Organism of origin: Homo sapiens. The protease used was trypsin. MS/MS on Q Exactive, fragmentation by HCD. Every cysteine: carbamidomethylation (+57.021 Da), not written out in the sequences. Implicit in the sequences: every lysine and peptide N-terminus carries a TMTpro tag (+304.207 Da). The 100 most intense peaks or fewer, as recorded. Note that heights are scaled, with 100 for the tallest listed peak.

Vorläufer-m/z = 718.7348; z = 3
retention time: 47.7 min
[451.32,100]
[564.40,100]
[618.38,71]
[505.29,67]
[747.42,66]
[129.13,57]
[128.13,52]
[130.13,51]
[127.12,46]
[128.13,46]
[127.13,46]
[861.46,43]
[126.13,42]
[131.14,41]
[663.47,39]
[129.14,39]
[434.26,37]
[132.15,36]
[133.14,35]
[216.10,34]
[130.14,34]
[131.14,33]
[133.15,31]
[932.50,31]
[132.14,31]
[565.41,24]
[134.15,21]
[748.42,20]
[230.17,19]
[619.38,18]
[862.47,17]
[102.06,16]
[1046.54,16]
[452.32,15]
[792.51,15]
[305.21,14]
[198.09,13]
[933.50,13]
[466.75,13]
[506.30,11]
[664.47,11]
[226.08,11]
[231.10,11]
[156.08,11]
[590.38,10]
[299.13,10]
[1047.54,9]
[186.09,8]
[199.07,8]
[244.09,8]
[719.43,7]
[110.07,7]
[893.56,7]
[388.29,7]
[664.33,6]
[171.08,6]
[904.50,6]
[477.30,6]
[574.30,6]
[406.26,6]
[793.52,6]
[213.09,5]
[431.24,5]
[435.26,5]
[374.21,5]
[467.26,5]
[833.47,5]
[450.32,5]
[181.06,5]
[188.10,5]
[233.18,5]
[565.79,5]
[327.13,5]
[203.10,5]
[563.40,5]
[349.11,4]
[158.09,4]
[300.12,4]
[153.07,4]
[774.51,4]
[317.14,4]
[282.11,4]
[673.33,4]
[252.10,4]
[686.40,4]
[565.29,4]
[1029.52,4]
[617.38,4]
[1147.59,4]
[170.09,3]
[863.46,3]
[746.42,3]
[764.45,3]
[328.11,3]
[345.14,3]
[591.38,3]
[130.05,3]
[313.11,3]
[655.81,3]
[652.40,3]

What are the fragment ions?
451.32 y1 +K
564.40 y2 +L
663.47 y3 +V
792.51 y4 +E
893.56 y5 +T
434.26 b1 +E
505.29 b2 +A
618.38 b3 +L
747.42 b4 +E
861.46 b5 +N
932.50 b6 +A
1046.54 b7 +N
1147.59 b8 +T
774.51 y4-H2O
1029.52 b7-NH3
406.26 a1
477.30 a2
590.38 a3
719.43 a4
833.47 a5
904.50 a6
158.09 internal NA-CO
186.09 internal NA
188.10 internal NT-CO
198.09 internal NT-H2O
203.10 internal TE-CO
213.09 internal TE-H2O
216.10 internal NT
226.08 internal EN-H2O
231.10 internal TE
244.09 internal EN
299.13 internal TNT-H2O
317.14 internal TNT
327.13 internal NTE-H2O
345.14 internal NTE
102.06 imm(E)
305.21 intact tag
126.13 reporter
127.12 reporter
127.13 reporter
128.13 reporter
128.13 reporter
129.13 reporter
129.14 reporter
130.13 reporter
130.14 reporter
131.14 reporter
131.14 reporter
132.14 reporter
132.15 reporter
133.14 reporter
133.15 reporter
134.15 reporter
435.26 b1 M+1
452.32 y1 M+1
506.30 b2 M+1
565.41 y2 M+1
591.38 a3 M+1
619.38 b3 M+1
664.47 y3 M+1
748.42 b4 M+1
793.52 y4 M+1
862.47 b5 M+1
863.46 b5 M+2
933.50 b6 M+1
1047.54 b7 M+1

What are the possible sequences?
EALENANTNTEVLK
Match confidence: 0.99
Next best: -

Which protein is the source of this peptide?
Charged multivesicular body protein 4b (CHMP4B, Q9H444), residues 94 to 107.

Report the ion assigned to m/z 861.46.
The m/z 861.46 peak is b5, meaning the first 5 residues (EALEN), charge 1+.